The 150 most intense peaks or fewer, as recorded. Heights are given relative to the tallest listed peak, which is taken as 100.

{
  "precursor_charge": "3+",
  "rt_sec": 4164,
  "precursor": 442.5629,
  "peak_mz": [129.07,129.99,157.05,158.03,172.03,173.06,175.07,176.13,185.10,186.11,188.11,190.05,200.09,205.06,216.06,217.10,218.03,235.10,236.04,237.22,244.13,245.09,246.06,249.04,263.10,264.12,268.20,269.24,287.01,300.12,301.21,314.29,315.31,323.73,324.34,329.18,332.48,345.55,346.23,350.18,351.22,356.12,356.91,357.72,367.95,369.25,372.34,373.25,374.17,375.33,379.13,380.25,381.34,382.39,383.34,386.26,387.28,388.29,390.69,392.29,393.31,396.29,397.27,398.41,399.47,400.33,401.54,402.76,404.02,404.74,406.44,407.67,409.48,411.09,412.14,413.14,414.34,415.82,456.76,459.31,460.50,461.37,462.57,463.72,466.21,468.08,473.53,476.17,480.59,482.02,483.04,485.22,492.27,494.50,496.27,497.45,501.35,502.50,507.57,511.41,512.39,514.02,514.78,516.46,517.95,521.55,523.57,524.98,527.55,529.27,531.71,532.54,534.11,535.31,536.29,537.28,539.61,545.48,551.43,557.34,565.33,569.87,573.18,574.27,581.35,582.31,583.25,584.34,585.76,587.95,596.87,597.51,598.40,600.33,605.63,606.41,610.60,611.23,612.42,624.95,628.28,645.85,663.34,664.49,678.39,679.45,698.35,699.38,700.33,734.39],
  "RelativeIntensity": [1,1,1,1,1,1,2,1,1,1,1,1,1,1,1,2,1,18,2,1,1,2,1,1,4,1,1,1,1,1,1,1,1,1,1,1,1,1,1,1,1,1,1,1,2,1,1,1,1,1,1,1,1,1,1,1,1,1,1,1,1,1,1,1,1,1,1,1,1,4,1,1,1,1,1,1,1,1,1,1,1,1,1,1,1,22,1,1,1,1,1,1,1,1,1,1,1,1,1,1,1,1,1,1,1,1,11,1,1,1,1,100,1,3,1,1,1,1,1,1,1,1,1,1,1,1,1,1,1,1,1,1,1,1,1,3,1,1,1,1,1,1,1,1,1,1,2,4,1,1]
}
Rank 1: DFESIAKYKPQ 0.99
Modified residues: none; Precursor mass error: +0.4 ppm; Bonds covered: 4 of 10; Source protein: Transaldolase (tal1, O42700); Position in protein: 20-30; Species: Schizosaccharomyces pombe; Stretches of unproven order: D1-F2, S4-I5, A6-K7, Y8-Q11
Identified fragments:
- 532.54: y9(2+)
- 468.08: y8(2+)
- 235.10: a2
- 523.57: y9-H2O(2+)
- 263.10: b2
- 535.31: y4
- 367.95: y6(2+)
- 536.29: y4 M+1

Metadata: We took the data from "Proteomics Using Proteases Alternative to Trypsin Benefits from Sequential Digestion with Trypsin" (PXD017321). The specimen is from Schizosaccharomyces pombe OY26. Conditions of this sample: strain: oy26; material: whole cell lysate; extract: in-gel digest with AspN. Protease: Asp-N. Spectra were acquired by CID fragmentation; the instrument was LTQ Orbitrap Elite. MS2 resolution: low (0.5 m/z tolerance).